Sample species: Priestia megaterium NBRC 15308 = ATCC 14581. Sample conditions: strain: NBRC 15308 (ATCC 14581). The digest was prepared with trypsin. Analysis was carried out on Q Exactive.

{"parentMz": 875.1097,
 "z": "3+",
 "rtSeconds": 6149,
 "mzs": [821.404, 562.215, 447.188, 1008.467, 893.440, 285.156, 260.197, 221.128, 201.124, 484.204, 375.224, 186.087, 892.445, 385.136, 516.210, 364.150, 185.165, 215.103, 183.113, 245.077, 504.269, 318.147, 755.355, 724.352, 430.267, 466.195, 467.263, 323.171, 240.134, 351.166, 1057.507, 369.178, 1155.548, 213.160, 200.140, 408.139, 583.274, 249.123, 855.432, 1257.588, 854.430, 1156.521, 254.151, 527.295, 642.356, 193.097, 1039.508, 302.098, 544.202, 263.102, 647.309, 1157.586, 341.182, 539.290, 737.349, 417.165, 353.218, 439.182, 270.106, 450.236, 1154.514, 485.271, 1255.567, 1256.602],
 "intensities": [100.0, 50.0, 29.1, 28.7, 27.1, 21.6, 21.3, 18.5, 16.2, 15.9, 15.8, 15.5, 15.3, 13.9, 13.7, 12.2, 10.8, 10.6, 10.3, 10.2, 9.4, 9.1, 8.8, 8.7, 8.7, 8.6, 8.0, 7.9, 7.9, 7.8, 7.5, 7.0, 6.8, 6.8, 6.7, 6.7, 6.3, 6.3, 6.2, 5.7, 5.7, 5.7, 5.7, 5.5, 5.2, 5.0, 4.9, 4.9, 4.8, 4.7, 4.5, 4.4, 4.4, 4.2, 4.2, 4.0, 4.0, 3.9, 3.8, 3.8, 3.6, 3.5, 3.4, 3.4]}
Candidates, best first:
* VDEGTVATVGQVIVTFDAPGYEDLK, probability 90%
Molecular formula: C117H183N27O41; Precursor mass error: +0.3 ppm; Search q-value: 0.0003; Organism: Priestia megaterium; Measured neutral mass: 2622.307 Da
Annotation: 215.103 b_2, 260.197 y_2, 285.156 internal VGQ, 302.098 internal DEG, 318.147 internal PGY, 364.150 internal TFD, 375.224 y_3, 408.139 internal YED, 447.188 internal PGYE, 484.204 b_5-H2O, 504.269 y_4, 562.215 internal PGYED, 583.274 b_6-H2O, 724.352 y_6, 755.355 b_8-H2O, 821.404 y_7, 854.430 b_9-H2O, 855.432 b_9-H2O+i, 892.445 y_8, 1039.508 b_11-H2O, 1057.507 b_11, 1154.514 y_10, 1255.567 y_11